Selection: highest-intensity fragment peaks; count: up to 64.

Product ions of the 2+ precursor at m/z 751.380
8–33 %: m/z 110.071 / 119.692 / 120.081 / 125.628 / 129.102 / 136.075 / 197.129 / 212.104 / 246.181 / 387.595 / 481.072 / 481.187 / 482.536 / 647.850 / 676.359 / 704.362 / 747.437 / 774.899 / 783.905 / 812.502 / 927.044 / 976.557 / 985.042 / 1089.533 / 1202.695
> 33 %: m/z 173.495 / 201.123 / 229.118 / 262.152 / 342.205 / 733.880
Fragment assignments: y2+ at 246.181, y9+ at 1089.533, b2+ at 229.118, b3+ at 342.205, y1-H2O+ at 129.102, a2+ at 201.123
Rank 1: DILAEADNEWVVK, probability 0.90
Modified residues: none
Formula: C67H104N16O23
Theoretical neutral mass: 1500.7460 Da
Matched intensity: 25%
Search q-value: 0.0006
Protein match: Serine/threonine-protein kinase LATS2 (LATS2, Q9NRM7)
Position in protein: 718-730
Residues the ladder does not order: D1-I2, E5-V11, V12-K13

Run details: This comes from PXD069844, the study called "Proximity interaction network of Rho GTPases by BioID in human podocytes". The sample was prepared from Homo sapiens. Sample conditions: material: immortalized podocytes, streptavidin pulldown. The protein sample was treated with trypsin for digestion. Instrument = Orbitrap Fusion.